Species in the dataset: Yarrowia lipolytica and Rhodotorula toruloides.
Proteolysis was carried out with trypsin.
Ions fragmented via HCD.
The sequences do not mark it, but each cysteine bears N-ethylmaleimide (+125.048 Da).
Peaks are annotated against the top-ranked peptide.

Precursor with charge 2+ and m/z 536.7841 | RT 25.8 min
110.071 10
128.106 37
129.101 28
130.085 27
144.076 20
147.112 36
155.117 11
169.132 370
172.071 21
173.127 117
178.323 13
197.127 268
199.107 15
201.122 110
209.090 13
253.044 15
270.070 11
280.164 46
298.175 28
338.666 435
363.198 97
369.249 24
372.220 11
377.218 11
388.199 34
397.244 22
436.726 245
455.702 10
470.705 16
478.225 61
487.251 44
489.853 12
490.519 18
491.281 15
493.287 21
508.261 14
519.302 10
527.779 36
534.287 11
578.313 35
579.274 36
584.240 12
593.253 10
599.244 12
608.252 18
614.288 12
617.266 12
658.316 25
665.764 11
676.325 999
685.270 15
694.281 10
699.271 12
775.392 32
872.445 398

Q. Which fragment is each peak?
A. y6 at 676.33 | y6++ at 338.67 | y8 at 872.45 | internal PV-CO at 169.13 | internal PV at 197.13 | y8++ at 436.73 | a2 at 173.13 | b2 at 201.12 | y3 at 363.20 | y4 at 478.23 | b3-H2O at 280.16 | y9++ at 487.25 | prec-H2O++ at 527.78 | y5 at 579.27 | y7++ at 388.20 | y7 at 775.39 | b3 at 298.18 | y6-H2O at 658.32 | a4 at 369.25 | b4 at 397.24 | internal TP at 199.11

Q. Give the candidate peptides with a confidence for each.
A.
1) VTPVPTDSTR, 0.99

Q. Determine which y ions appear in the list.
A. y3, y4, y5, y6, y7, y8 and y9.

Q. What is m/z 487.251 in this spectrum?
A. The peak at m/z 487.251 belongs to y9++, i.e. the last 9 residues (TPVPTDSTR), charge 2+.

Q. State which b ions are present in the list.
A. b2, b3 and b4.